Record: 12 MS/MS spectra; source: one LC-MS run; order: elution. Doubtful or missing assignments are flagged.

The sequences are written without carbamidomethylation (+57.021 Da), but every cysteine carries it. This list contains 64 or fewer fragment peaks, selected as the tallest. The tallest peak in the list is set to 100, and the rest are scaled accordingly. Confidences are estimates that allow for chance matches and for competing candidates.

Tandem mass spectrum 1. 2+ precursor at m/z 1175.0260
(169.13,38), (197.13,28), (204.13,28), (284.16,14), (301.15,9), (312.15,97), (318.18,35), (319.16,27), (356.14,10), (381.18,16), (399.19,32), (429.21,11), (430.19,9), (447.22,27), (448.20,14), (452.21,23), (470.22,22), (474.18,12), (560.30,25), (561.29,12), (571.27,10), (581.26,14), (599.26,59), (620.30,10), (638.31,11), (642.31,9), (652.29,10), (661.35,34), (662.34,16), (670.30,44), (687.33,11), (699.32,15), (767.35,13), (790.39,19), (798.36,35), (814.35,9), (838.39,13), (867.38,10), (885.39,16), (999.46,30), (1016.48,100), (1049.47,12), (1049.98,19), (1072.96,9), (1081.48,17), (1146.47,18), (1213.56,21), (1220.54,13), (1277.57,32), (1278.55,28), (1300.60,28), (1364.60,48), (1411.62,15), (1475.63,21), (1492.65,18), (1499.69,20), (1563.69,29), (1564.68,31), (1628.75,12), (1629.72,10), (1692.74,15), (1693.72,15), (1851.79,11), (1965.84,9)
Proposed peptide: SVPVDSAEAQSGGM[+15.9949]PEETLENGK as its M+1 isotope
Probability: 0.90
PTMs: oxidation on M14
Elemental formula: C95H154N26O41S
Calculated monoisotopic mass: 2347.0485 Da
Explained intensity: 72%
Protein match: ATP-dependent RNA helicase DDX18 (Ddx18, Q8K363)
Residues: 60-82
Precursor neutral mass: 2348.037 Da (M+1 peak)
Fragment ions: y9 = 1016.48, PVD internal = 312.15, PVDSAE internal = 599.26, y13 = 1364.60, VP-CO internal = 169.13, y3 = 318.18, y6 = 661.35, PVDS internal = 399.19, y12 = 1277.57, y15 isotope = 1564.68, y9-NH3 = 999.46, y15 = 1563.69, y2 = 204.13, y13-CH4SO = 1300.60, VP internal = 197.13, y4 = 447.22, y5 = 560.30, PVDSA internal = 470.22, y12-CH4SO = 1213.56, y14-NH3 = 1475.63, y15-CH4SO = 1499.69, y7 = 790.39, y21-CH4SO++ isotope = 1049.98, y14 = 1492.65, y21++ = 1081.48, y16 = 1692.74, PEETLE internal = 699.32, b15-H2O = 1411.62, b3 = 284.16, b8-H2O = 767.35, b9-H2O = 838.39, y11 = 1220.54, y21-CH4SO++ = 1049.47, y4-H2O = 429.21, b7-H2O = 638.31, PEE internal = 356.14, y3-NH3 = 301.15, y21-NH3++ = 1072.96, y19 = 1965.84, y4-NH3 = 430.19

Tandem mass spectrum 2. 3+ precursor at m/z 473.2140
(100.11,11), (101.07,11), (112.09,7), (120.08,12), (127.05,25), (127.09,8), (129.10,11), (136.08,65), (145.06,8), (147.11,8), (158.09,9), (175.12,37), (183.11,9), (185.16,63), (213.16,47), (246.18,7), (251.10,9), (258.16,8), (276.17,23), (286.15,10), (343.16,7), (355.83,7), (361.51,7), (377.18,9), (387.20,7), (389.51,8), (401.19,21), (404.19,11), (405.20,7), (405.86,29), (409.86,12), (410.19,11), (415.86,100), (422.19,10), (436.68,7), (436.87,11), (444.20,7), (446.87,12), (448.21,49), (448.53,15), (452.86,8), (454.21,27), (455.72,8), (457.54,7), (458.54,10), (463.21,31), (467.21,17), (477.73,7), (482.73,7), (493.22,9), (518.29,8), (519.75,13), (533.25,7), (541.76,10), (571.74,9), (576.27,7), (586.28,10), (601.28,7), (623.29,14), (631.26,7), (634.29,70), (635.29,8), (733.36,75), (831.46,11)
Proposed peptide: unknown
Precursor neutral mass: 1416.620 Da

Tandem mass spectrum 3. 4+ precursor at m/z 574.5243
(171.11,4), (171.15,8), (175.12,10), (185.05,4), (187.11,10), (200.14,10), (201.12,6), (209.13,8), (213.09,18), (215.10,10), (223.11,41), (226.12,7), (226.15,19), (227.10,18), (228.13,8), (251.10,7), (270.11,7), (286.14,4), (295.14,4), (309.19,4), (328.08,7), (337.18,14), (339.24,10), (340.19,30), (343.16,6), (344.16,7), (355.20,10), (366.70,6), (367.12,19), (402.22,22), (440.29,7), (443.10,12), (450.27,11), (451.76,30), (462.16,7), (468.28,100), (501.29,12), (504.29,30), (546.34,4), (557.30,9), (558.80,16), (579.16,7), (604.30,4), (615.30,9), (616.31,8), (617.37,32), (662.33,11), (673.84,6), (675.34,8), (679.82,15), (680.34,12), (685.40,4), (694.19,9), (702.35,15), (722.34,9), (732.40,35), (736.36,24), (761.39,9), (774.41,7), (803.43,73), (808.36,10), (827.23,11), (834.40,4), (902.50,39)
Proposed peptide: KPELPDGDN[-17.0265]DDDVVADISNRK
Probability: 0.75
Next best: something unlisted (confidence 0.25)
Precursor neutral mass: 2294.068 Da
Fragment ions: b4 = 468.28, y7 = 803.43, y8 = 902.50, y6 = 732.40, y5 = 617.37, y4 = 504.29, PEL internal = 340.19, y8++ = 451.76, y7++ = 402.22, b2 = 226.15, PE internal = 227.10, PD internal = 213.09, y10++ = 558.80, b3-H2O = 337.18, y9++ = 501.29, DN[-17.0265]DD internal = 443.10, b4-H2O = 450.27, y15++ = 808.36, b3 = 355.20, DV internal = 215.10, DV-CO internal = 187.11, y13++ = 722.34, y11++ = 616.31, b2-NH3 = 209.13, a4 = 440.29, DN[-17.0265]D internal = 328.08, PDG internal = 270.11, y6++ = 366.70, IS internal = 201.12, y12++ = 673.84, VA internal = 171.11, y5++ = 309.19, VAD internal = 286.14, b8-H2O = 834.40

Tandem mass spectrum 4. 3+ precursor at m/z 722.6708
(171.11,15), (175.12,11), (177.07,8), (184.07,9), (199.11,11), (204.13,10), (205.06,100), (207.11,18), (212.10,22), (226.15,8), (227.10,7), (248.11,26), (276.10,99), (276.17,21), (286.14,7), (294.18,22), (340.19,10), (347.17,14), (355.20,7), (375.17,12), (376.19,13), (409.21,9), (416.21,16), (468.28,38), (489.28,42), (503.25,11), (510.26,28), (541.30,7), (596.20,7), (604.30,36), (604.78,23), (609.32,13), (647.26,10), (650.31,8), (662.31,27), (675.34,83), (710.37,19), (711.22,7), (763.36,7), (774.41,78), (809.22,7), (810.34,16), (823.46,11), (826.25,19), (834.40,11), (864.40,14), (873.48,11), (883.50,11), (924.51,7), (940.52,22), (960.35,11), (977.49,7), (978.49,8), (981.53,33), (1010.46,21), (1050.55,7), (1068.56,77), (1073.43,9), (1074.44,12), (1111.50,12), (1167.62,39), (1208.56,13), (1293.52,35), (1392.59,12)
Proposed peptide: KPELPD[-18.0106]GDNDDDVVADISNR
Probability: 0.30
Next best: KPELPDGD[-18.0106]NDDDVVADISNR (confidence 0.30); KPELPDGDND[-18.0106]DDVVADISNR (confidence 0.10); KPELPDGDNDD[-18.0106]DVVADISNR (confidence 0.10); something unlisted (confidence 0.20)
Precursor neutral mass: 2164.991 Da
Fragment ions (first sequence): y6 = 675.34, y7 = 774.41, y4 = 489.28, b4 = 468.28, y5 = 604.30, b12 = 1293.52, y3 = 376.19, b13 = 1392.59, y1 = 175.12, y8 = 873.48, b8 = 834.40, PEL internal = 340.19, b12++ = 647.26, b2 = 226.15, b3 = 355.20, VAD internal = 286.14, PD[-18.0106]GDND internal = 596.20

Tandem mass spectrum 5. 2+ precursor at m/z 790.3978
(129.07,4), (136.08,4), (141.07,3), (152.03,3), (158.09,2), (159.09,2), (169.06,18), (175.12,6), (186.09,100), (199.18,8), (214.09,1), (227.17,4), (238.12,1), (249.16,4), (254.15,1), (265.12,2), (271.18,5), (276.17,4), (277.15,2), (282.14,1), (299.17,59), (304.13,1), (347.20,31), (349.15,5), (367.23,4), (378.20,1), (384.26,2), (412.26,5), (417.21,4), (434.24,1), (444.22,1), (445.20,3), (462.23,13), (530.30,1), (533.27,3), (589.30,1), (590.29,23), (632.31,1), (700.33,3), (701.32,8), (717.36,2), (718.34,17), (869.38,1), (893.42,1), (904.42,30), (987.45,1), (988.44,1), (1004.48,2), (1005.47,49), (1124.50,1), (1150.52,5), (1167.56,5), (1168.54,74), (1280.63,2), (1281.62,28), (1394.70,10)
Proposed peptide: GQIIYTWQGAN[+0.9840]ATR
Probability: 0.99
PTMs: deamidation on N11
Elemental formula: C70H106N20O22
Calculated monoisotopic mass: 1578.7791 Da
Mass error: +1.3 ppm
Explained intensity: 93%
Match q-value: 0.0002
Protein match: Scinderin (Scin, Q60604)
Residues: 434-447
Precursor neutral mass: 1578.781 Da
Fragment ions: b2 = 186.09, y10 = 1168.54, b3 = 299.17, y9 = 1005.47, y3 = 347.20, y8 = 904.42, y11 = 1281.62, y6 = 590.29, b2-NH3 = 169.06, y7 = 718.34, y4 = 462.23, y12 = 1394.70, II-CO internal = 199.18, y7-NH3 = 701.32, y1 = 175.12, b4 = 412.26, y10-H2O = 1150.52, a3 = 271.18, GA internal = 129.07, II internal = 227.17, imm(Y) = 136.08, y2 = 276.17, IY-CO internal = 249.16, y4-NH3 = 445.20, y7-H2O = 700.33, y5 = 533.27, imm(W) = 159.09, a2 = 158.09, IY internal = 277.15, YT internal = 265.12, a4 = 384.26, y4-H2O = 444.22, IYT internal = 378.20, b3-NH3 = 282.14, y11-H2O++ = 632.31, y9-NH3 = 988.44, y9-H2O = 987.45

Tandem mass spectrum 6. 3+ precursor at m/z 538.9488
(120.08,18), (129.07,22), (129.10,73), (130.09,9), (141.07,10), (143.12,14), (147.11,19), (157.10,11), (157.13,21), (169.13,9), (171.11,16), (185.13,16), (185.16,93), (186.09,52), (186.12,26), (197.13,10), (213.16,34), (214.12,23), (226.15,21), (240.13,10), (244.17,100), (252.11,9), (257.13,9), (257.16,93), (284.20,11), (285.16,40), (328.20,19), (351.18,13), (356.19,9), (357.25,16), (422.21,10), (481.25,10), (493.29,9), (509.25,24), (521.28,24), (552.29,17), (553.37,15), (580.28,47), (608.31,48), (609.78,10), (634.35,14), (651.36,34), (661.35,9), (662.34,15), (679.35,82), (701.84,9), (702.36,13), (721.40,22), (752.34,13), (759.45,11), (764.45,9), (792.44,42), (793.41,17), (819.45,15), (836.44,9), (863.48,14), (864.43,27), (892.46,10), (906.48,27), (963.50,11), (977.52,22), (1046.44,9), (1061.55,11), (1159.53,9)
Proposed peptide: IVALMETHS[+79.9663]PVLPK
Probability: 0.90
PTMs: phosphorylation on S9
Elemental formula: C70H120N17O22PS
Calculated monoisotopic mass: 1613.8252 Da
Mass error: -0.4 ppm
Explained intensity: 31%
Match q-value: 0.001
Protein match: Ankyrin repeat and SAM domain-containing protein 3 (Anks3, Q9CZK6)
Residues: 217-230
Precursor neutral mass: 1613.825 Da
Fragment ions: y2 = 244.17, a2 = 185.16, y1-H2O = 129.10, b2 = 213.16, y2-H2O = 226.15, y1 = 147.11, y3 = 357.25, y5 = 553.37, y6-H2O = 702.36, b10-H3PO4 = 1061.55, y7-H3PO4 = 759.45, b3 = 284.20, y10++ = 609.78, b10 = 1159.53, y1-NH3 = 130.09, y12++ = 701.84

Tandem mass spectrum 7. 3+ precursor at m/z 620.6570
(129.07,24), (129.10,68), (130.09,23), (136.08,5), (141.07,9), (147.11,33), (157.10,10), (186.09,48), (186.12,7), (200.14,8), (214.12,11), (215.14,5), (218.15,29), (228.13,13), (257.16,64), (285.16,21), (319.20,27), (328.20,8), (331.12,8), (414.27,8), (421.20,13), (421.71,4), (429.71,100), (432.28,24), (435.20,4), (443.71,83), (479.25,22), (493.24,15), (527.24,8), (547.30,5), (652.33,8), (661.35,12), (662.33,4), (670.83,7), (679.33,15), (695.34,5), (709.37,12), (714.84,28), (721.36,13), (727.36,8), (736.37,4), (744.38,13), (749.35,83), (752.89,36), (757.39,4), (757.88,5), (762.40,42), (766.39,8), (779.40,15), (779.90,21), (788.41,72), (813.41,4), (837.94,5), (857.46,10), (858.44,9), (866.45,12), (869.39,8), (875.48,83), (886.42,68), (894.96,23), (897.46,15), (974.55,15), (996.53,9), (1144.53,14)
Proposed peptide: no reliable match
Precursor neutral mass: 1858.949 Da

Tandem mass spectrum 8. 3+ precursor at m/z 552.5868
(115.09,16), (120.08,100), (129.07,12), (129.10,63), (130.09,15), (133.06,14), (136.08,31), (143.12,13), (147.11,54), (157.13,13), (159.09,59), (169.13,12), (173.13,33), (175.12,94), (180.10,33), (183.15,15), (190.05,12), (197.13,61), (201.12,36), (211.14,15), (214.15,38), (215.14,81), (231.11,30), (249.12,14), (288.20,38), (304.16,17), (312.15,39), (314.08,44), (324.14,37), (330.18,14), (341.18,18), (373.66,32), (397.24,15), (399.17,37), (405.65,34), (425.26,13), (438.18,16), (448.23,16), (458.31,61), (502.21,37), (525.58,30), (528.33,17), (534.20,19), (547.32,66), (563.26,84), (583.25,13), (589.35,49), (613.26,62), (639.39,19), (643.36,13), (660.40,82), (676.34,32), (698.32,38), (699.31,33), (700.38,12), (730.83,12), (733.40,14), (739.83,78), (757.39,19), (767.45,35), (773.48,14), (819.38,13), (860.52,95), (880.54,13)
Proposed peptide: IM[+15.9949]GIPEDEQMGLLR with a calcium ion in place of two protons (+37.947 Da) (unlocalised)
Probability: 0.40
Next best: something unlisted (confidence 0.60)
Precursor neutral mass: 1654.739 Da
Fragment ions: y1 = 175.12, y10++ = 613.26, b2-CH4SO = 197.13, y4 = 458.31, y5 = 589.35, y12++ = 698.32, y2 = 288.20, y6-NH3 = 700.38

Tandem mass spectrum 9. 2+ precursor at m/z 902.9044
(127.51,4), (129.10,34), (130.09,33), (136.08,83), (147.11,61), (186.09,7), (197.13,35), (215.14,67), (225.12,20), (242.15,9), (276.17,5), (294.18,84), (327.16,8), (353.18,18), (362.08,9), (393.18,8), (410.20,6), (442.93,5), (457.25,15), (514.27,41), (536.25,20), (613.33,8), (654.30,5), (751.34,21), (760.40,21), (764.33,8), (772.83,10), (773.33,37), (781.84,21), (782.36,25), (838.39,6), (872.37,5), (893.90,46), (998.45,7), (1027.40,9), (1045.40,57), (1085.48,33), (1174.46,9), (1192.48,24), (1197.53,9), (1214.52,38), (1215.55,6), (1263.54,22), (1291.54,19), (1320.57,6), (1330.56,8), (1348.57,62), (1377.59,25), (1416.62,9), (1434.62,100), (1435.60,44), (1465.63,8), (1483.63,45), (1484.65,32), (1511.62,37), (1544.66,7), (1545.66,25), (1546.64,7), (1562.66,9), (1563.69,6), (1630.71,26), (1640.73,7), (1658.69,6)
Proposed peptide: ELQGYESTDFVGYFK with a sodium ion in place of a proton (+21.982 Da); the site is not settled
Probability: 0.90
Protein match: Scinderin (Scin, Q60604)
Residues: 98-112
Precursor neutral mass: 1803.794 Da
Fragment ions: y12 = 1434.62, y2 = 294.18, imm(Y) = 136.08, a2 = 215.14, b12 = 1348.57, y1 = 147.11, b9 = 1045.40, parent-H2O++ = 893.90, a13 = 1483.63, y4 = 514.27, y10 = 1214.52, y13-NH3++ = 773.33, b13 = 1511.62, y1-H2O = 129.10, y9 = 1085.48, y1-NH3 = 130.09, y11 = 1377.59, y13-NH3 = 1545.66, b10 = 1192.48, y6 = 760.40, y13++ = 781.84, b2-H2O = 225.12, b11 = 1291.54, b3-H2O = 353.18, y3 = 457.25, y13-H2O++ = 772.83, b9-H2O = 1027.40, b10-H2O = 1174.46, y12-H2O = 1416.62, LQ internal = 242.15, y13 = 1562.66, y10-NH3 = 1197.53, y5 = 613.33, b12-H2O = 1330.56, y13-H2O = 1544.66, y8 = 998.45, QG internal = 186.09, b4-H2O = 410.20, y14++ = 838.39, b14 = 1658.69, a12 = 1320.57, y2-H2O = 276.17

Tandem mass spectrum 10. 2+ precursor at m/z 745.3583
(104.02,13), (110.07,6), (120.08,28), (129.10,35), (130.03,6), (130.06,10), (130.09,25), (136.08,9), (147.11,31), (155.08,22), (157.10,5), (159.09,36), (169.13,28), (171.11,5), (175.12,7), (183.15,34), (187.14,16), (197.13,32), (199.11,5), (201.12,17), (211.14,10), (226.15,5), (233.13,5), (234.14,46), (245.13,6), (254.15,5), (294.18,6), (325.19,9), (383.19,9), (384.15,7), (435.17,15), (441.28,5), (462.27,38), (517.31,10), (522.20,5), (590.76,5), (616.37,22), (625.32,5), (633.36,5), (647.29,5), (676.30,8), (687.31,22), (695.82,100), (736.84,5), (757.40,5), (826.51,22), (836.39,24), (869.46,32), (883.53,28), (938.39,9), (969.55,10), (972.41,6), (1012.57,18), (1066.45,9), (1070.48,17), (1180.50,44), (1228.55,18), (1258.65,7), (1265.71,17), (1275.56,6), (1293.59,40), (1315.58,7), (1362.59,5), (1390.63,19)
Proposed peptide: VPLNQFDFSWSK, carrying a sodium ion in place of a proton (+21.982 Da) at an undetermined site
Probability: 0.90
Protein match: ATP-dependent RNA helicase DDX18 (Ddx18, Q8K363)
Residues: 536-547
Precursor neutral mass: 1488.702 Da
Fragment ions: y11++ = 695.82, y2 = 234.14, y9 = 1180.50, y10 = 1293.59, imm(W) = 159.09, y1-H2O = 129.10, PL-CO internal = 183.15, b2 = 197.13, y1 = 147.11, imm(F) = 120.08, a2 = 169.13, y1-NH3 = 130.09, b7 = 836.39, y11-NH3++ = 687.31, y11 = 1390.63, b9 = 1070.48, PL internal = 211.14, y8 = 1066.45, y7 = 938.39, PLN internal = 325.19, y10-H2O = 1275.56, y9++ = 590.76, y10++ = 647.29, parent-NH3++ = 736.84

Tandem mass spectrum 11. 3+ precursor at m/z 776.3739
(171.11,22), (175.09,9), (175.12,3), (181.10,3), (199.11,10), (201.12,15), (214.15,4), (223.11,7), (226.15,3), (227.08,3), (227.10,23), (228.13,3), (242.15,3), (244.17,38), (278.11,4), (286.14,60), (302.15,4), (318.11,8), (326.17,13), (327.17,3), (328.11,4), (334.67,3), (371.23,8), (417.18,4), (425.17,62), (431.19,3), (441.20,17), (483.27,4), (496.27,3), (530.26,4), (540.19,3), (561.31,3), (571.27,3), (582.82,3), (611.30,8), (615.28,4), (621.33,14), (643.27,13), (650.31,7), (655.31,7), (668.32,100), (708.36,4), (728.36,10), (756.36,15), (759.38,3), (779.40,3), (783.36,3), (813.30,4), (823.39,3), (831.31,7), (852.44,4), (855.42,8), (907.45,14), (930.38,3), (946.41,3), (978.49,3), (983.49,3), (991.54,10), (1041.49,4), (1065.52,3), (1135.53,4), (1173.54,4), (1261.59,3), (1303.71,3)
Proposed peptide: GLDIPEVDW[+15.9949]IVQYDPPDDPK
Probability: 0.70
Next best: something unlisted (confidence 0.30)
Precursor neutral mass: 2326.100 Da
Fragment ions: y6 = 668.32, DPPD internal = 425.17, b3 = 286.14, y2 = 244.17, PE internal = 227.10, b2 = 171.11, PEVD internal = 441.20, PEVDW[+15.9949]I internal = 756.36, PEVDW[+15.9949] internal = 643.27, DIP internal = 326.17, PE-CO internal = 199.11, DW[+15.9949] internal = 318.11, y6-H2O = 650.31, PDD internal = 328.11, VDW[+15.9949] internal = 417.18, b9 = 1041.49, VDW[+15.9949]I internal = 530.26, y10 = 1173.54, y5 = 571.27, y7 = 783.36, VQ internal = 228.13, y2-H2O = 226.15, DW[+15.9949]I internal = 431.19, y8 = 946.41, y6++ = 334.67, b5 = 496.27

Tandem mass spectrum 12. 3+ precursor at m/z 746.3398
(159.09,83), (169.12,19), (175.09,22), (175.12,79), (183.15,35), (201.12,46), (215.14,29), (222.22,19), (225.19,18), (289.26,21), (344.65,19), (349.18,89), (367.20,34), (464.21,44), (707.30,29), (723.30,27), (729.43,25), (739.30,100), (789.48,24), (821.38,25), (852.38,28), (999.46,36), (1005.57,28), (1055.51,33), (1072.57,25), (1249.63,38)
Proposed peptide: QGHEPPTFTGWFLGW[+31.9898]DSSR
Probability: 0.40
Next best: something unlisted (confidence 0.60)
Precursor neutral mass: 2235.998 Da
Fragment ions: y6 = 739.30, y3 = 349.18, imm(W) = 159.09, y1 = 175.12, y4 = 464.21, y8 = 999.46, y7 = 852.38

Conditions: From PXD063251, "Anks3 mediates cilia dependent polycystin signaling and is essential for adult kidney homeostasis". Organism: Mus musculus. Experimental condition: strain: Pkd1 flox/flox; Pax8rtTA; TetOCre; material: primary kidney cell culture; extract: anti-Anks3 immunoprecipitate, 75 kDa gel band. Protease used: trypsin. Source instrument: Q Exactive Plus.